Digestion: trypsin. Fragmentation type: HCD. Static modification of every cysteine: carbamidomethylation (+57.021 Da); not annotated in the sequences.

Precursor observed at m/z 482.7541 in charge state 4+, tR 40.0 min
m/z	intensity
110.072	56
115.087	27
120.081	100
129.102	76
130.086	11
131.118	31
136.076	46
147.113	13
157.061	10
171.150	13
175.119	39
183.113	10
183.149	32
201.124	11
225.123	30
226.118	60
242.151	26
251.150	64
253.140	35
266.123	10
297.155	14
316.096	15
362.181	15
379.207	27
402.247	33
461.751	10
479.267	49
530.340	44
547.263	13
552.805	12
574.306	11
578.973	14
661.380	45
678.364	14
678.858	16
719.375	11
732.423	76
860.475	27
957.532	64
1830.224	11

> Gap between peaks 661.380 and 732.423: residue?
Between the peaks lies a gap of 71.043, matching alanine (A), for which the residue mass is 71.037.

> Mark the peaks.
120.081 = imm(F), 732.423 = y_6, 251.150 = internal LH, 957.532 = y_8, 226.118 = internal PQ, 110.072 = imm(H), 479.267 = y_8²⁺, 661.380 = y_5, 530.340 = y_4, 175.119 = y_1, 402.247 = y_3, 225.123 = b_2-NH3, 379.207 = internal QLH, 860.475 = y_7, 242.151 = b_2, 297.155 = internal PQA, 552.805 = y_9²⁺, 266.123 = internal HQ

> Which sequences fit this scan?
LQLHQGM[Oxidation]FPQAMKNLR
Certainty: near certain